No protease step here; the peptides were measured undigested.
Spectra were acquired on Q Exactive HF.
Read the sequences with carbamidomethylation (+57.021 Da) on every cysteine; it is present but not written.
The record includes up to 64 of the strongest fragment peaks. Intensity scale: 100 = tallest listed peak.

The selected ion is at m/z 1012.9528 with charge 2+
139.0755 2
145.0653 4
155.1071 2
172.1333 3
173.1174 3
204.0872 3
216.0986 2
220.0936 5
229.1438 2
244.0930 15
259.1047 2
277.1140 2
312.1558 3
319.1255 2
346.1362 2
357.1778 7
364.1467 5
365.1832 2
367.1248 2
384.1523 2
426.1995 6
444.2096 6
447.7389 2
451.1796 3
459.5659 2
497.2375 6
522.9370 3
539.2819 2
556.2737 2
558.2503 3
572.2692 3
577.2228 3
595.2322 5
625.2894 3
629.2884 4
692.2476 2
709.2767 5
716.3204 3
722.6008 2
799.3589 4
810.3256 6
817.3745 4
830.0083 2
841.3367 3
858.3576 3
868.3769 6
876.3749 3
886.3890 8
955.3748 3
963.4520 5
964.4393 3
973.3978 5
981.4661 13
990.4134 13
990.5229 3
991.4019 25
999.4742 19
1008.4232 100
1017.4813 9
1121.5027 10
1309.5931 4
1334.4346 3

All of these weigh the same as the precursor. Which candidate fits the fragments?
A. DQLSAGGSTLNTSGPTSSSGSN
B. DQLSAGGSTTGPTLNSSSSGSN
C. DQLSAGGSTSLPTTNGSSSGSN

Final answer: C, DQLSAGGSTSLPTTNGSSSGSN.

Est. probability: 0.99
Fragment annotation: 216.0986 = a_2, 220.0936 = y_2, 244.0930 = b_2, 259.1047 = y_3-H2O, 277.1140 = y_3, 319.1255 = internal GSSS, 346.1362 = y_4-H2O, 357.1778 = b_3, 364.1467 = y_4, 426.1995 = b_4-H2O, 444.2096 = b_4, 451.1796 = y_5, 497.2375 = b_5-H2O, 558.2503 = internal PTTNGS, 572.2692 = b_6, 577.2228 = y_7-H2O, 595.2322 = y_7, 629.2884 = b_7, 692.2476 = y_8-NH3, 709.2767 = y_8, 716.3204 = b_8, 799.3589 = b_9-H2O, 810.3256 = y_9, 817.3745 = b_9, 886.3890 = b_10-H2O, 990.4134 = y_11-H2O, 991.4019 = y_11-NH3, 999.4742 = b_11-H2O, 1008.4232 = y_11, 1017.4813 = b_11, 1121.5027 = y_12, 1309.5931 = y_14